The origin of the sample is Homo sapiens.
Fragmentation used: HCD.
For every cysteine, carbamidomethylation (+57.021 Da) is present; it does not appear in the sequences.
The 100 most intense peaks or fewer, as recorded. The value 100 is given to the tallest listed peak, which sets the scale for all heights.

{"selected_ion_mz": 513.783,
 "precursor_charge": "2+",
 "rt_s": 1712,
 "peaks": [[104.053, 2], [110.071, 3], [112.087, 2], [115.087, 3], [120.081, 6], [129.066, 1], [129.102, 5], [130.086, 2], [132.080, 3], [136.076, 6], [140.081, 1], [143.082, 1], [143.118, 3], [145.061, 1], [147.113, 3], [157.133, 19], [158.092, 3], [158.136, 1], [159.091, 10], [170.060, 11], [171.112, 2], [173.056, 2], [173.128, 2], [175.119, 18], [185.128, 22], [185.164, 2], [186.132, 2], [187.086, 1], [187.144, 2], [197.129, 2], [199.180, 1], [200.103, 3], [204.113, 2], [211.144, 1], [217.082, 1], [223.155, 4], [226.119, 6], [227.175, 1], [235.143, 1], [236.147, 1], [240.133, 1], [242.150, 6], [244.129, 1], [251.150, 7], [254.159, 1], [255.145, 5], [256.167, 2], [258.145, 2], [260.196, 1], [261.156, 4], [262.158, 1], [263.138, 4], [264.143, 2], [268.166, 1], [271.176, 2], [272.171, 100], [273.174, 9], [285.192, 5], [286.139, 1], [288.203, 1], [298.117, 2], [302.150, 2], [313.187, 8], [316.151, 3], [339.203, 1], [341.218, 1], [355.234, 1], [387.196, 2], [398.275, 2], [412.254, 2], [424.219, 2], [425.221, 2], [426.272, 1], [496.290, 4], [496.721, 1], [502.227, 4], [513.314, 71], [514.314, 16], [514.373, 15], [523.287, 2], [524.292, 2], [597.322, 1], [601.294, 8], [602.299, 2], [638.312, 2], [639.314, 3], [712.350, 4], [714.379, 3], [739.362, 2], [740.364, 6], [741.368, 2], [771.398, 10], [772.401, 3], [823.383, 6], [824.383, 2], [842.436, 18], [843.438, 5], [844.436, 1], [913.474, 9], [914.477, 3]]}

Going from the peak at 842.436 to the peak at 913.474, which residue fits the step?
gap=71.038; residue=alanine (A); residue mass=71.037

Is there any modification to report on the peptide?
None.

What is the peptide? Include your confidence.
IAAGLVDDPR, secure, 99%

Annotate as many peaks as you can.
y1 +R (175.119) | y2 +P (272.171) | y3 +D (387.196) | y4 +D (502.227) | y5 +V (601.294) | y6 +L (714.379) | y7 +G (771.398) | y8 +A (842.436) | y9 +A (913.474) | b2 +IA (185.128) | b3 +A (256.167) | b4 +G (313.187) | b5 +L (426.272) | y1-17 (158.092) | y2-18 (254.159) | y2-17 (255.145) | a2 (157.133) | a4 (285.192) | a5 (398.275) | internal AA-28 (115.087) | internal AG (129.066) | internal AA (143.082) | internal GL-28 (143.118) | internal GL (171.112) | internal AAG (200.103) | internal AGL (242.150) | internal AGLV (341.218) | R-17 immonium (112.087) | a2 isotope (158.136) | b2 isotope (186.132) | y2 isotope (273.174) | y5 isotope (602.299) | y7 isotope (772.401) | y8 isotope (843.438) | y8 2nd isotope (844.436) | y9 isotope (914.477)

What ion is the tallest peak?
What appears at m/z 272.171 is y2, namely the last 2 residues (PR), charge 1+.

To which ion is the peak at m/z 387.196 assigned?
m/z 387.196, ion y3, the last 3 residues (DPR), charge 1+.